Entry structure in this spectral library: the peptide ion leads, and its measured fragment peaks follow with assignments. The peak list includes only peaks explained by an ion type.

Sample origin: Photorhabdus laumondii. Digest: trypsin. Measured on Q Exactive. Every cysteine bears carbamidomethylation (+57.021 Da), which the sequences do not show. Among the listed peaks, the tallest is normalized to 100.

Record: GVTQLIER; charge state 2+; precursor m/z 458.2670
72.08 24 immonium V
74.06 24 immonium T
84.05 8 immonium E-H2O
86.10 15 immonium L/I
101.07 4 immonium Q
102.06 2 immonium E
129.10 100 a2
157.10 36 b2
175.12 22 y1
183.11 2 int. VT-H2O
201.12 3 int. VT
202.12 2 int. TQ-CO
212.10 5 int. TQ-H2O
230.11 35 int. TQ
240.13 3 b3-H2O
258.14 7 b3
287.14 3 y2-NH3
304.16 15 y2
320.69 10 y5-H2O^2
329.70 2 y5^2
343.20 5 int. TQL
368.19 4 b4-H2O
371.22 4 y6-H2O^2
371.71 8 y6-NH3^2
380.22 6 y6^2
386.20 2 b4
400.22 2 y3-NH3
417.25 32 y3
420.75 2 y7-H2O^2
449.26 8 p-H2O^2
530.33 63 y4
640.38 2 y5-H2O
641.36 11 y5-NH3
658.39 27 y5
742.42 2 y6-NH3
759.44 50 y6
Assignment confidence: almost certain